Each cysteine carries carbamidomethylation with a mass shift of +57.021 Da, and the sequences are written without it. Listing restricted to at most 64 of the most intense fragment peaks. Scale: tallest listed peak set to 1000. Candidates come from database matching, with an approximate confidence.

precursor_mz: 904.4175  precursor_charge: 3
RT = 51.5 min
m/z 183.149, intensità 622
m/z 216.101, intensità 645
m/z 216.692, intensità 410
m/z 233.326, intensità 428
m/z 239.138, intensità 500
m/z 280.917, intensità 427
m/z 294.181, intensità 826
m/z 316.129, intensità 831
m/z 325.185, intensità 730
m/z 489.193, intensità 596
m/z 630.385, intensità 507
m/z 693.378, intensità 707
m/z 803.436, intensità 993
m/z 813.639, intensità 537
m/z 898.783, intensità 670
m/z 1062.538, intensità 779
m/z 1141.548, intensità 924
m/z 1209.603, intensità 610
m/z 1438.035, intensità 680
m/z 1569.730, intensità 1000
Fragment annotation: [(294.181, "y2"), (803.436, "y7"), (1062.538, "y9"), (1209.603, "y10"), (1569.730, "y14"), (1141.548, "y20²⁺"), (316.129, "b2"), (325.185, "int. NPL")]
Peptide call: WENPLMGWQSSADFMQGTHLTFK
Confidence: very likely, 90%
Modified residues: none; Calculated mass: 2710.2308 Da; Share of listed intensity explained: 50%; Cleavages seen: 7 of 22; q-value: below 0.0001; Taxon: Chaetomium thermophilum; Neutral mass: 2710.231 Da

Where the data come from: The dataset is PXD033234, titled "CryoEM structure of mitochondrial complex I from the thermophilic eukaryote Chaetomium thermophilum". The sample under study is from Thermochaetoides thermophila. Protein digestion was performed with trypsin. Measured on Orbitrap Fusion Lumos (HCD).